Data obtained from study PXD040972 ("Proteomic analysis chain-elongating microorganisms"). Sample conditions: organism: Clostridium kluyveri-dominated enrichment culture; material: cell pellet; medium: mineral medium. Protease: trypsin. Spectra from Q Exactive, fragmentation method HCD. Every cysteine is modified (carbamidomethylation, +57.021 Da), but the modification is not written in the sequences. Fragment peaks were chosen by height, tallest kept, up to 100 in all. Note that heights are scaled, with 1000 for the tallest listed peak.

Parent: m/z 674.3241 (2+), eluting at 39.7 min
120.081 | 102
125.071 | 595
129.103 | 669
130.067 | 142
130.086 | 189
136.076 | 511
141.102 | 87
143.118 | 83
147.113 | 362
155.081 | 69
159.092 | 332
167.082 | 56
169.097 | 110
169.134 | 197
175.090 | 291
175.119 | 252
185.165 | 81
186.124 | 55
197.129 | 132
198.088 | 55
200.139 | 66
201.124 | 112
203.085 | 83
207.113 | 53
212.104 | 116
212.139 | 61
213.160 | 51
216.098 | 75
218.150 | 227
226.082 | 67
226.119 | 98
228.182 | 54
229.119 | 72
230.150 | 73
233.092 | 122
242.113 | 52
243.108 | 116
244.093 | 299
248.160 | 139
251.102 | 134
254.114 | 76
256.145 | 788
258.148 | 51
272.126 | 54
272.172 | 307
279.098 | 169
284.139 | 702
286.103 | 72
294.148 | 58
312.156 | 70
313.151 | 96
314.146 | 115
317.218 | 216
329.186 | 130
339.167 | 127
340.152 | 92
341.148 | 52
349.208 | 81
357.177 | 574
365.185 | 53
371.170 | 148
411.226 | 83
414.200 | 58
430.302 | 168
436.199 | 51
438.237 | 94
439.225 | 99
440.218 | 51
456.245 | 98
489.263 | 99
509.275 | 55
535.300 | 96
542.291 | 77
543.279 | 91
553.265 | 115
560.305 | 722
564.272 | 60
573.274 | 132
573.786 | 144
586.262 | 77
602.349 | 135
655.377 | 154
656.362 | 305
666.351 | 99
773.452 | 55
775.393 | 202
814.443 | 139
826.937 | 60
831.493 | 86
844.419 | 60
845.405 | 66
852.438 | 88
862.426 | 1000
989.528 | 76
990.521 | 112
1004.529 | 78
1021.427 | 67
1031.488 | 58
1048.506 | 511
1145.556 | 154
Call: MAPWSTNPNTTK [99%]
Chemical formula: C58H90N16O19S
Calculated monoisotopic mass: 1346.6289 Da
Backbone bonds with an ion: 8 of 11
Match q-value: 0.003
Order taken from the database: M1-A2, T6-N7, P8-N9
Marked peaks: 862.43: y8; 560.31: y5; 129.10: y1-H2O; 1048.51: y9; 147.11: y1; 159.09: Imm-W; 175.09: a2; 775.39: y7; 130.09: y1-NH3; 1145.56: y10; 371.17: int. PWS; 248.16: y2; 313.15: int. TNP; 543.28: y5-NH3; 203.09: b2; 349.21: y3; 542.29: y5-H2O; 586.26: int. PWSTN; 230.15: y2-H2O; 845.41: y8-NH3; 564.27: y10-H2O^2; 844.42: y8-H2O; 1031.49: y9-NH3; 414.20: int. PNTT